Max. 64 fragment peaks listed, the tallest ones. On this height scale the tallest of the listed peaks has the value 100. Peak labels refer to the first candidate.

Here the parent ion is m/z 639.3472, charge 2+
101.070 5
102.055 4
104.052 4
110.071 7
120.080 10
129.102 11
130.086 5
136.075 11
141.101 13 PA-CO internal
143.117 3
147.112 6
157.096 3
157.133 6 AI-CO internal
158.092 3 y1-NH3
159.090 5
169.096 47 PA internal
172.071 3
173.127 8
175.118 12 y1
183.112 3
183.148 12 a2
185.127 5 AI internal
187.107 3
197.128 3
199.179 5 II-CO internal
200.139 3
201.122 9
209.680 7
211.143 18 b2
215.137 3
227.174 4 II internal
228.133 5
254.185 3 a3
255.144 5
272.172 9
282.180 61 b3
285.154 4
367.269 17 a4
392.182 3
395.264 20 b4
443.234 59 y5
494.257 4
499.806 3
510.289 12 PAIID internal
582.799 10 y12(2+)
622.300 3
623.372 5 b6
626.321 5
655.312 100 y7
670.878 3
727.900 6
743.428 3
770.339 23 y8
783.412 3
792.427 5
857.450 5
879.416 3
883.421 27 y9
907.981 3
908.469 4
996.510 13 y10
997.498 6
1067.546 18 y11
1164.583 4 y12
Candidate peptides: {"IPAIIDPDGPGGR": 0.99}
PTMs: none
Calculated monoisotopic mass: 1276.6776 Da
Mass error: +1.8 ppm
Bonds covered: 8 of 12
Neutral mass: 1276.680 Da
Residues whose order the peaks leave open: P7-D8, G9-G12

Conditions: The proteins were cleaved with trypsin. Instrument: Q Exactive HF-X.